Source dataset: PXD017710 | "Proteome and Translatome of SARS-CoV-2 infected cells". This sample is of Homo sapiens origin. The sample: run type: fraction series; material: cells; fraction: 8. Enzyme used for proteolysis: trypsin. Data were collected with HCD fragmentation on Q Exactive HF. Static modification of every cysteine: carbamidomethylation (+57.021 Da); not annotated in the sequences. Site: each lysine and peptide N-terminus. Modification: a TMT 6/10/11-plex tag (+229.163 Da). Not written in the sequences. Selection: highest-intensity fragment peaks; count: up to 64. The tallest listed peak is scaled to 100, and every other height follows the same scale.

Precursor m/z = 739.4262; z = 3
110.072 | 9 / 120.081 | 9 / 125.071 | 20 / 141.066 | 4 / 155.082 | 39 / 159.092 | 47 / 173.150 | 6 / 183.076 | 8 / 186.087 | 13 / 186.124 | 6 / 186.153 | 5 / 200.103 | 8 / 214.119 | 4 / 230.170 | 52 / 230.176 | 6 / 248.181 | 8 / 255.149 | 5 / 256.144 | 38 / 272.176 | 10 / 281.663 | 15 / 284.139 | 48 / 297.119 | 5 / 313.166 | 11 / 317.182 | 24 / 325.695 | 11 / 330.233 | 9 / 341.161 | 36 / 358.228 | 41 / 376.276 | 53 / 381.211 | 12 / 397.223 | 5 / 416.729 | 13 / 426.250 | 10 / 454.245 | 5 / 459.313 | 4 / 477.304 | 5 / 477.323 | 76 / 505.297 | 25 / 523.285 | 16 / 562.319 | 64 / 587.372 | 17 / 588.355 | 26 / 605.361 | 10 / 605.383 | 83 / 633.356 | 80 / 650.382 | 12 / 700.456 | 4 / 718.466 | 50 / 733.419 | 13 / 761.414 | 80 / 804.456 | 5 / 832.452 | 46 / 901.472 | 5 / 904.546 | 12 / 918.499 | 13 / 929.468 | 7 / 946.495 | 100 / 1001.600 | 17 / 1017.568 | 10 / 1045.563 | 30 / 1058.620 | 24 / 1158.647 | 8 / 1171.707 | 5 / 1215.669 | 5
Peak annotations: 120.081 F immonium | 155.082 int(GP) | 159.092 W immonium | 186.087 int(AN) | 186.124 int(NV-CO) | 200.103 int(AQ) | 214.119 int(NV) | 230.170 cleaved tag | 256.144 int(PW-CO) | 284.139 int(PW) | 330.233 a1 | 341.161 int(GPW) | 358.228 b1 | 376.276 y1 | 397.223 int(PWI) | 454.245 int(IGPW) | 459.313 y2-H2O | 477.304 a2 | 477.323 y2 | 505.297 b2 | 562.319 b3 | 587.372 y3-H2O | 588.355 y3-NH3 | 605.361 a4 | 605.383 y3 | 633.356 b4 | 700.456 y4-H2O | 718.466 y4 | 733.419 precursor-H2O³⁺ | 761.414 b5 | 804.456 a6 | 832.452 b6 | 904.546 y5 | 918.499 a7 | 929.468 b7-NH3 | 946.495 b7 | 1001.600 y6 | 1017.568 a8 | 1045.563 b8 | 1058.620 y7 | 1158.647 b9 | 1171.707 y8 | 1215.669 b10
First choice: QFGAQANVIGPWIQTK
Probability correct: 99%
Modifications: only the fixed ones
Formula: C97[13C]8H164N24[15N]2O26
Precursor mass error: +2.2 ppm
Explained intensity: 85%
Bonds covered: 15 of 15
Species: Homo sapiens
Precursor neutral mass: 2215.257 Da
Order not fixed by the main ion series: none